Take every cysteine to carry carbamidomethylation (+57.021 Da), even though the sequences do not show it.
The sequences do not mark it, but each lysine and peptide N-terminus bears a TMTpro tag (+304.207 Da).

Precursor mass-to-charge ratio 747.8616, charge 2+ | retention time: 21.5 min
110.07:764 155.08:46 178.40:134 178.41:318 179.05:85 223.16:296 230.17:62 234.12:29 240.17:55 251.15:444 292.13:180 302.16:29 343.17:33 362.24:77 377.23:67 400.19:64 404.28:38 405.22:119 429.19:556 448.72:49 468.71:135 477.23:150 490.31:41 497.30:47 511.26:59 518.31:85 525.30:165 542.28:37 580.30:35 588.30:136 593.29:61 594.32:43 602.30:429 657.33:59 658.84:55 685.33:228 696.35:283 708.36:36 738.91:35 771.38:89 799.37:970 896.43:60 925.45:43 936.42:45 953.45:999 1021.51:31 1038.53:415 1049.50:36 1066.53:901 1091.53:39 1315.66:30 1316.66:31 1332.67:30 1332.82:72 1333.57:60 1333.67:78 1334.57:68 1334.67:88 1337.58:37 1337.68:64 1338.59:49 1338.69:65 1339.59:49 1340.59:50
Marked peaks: y1 +C (179.05), y2 +L (292.13), y3 +H (429.19), y4 +I (542.28), y6 +PG (696.35), b1 +G (362.24), b2 +Y (525.30), b3 +C (685.33), b4 +N (799.37), b5 +P (896.43), b6 +G (953.45), b7 +I (1066.53), b8^2 +H (602.30), b9^2 +L (658.84), b6-NH3 (936.42), b7-NH3 (1049.50), b8-H2O^2 (593.29), a2 (497.30), a3 (657.33), a4 (771.38), a6 (925.45), a7 (1038.53), PG internal (155.08), IH-CO internal (223.16), IH internal (251.15), PGIH internal (405.22), PGIHL internal (518.31), imm(H) (110.07)
ID: GYCNPGIHLC (prob. 0.99)
Calculated monoisotopic mass: 1493.7080 Da
Error: +0.4 ppm
Explained intensity: 76%
From protein: Zinc finger CCCH-type antiviral protein 1 (ZC3HAV1, Q7Z2W4)
Location: 558-567
Observed mass: 1493.709 Da
Peptide ends: one end was not made by the enzyme

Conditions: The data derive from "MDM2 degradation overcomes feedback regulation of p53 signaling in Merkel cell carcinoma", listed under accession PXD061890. Species sampled: Homo sapiens. enzyme=trypsin. MS/MS on Orbitrap Fusion Lumos, fragmentation by HCD.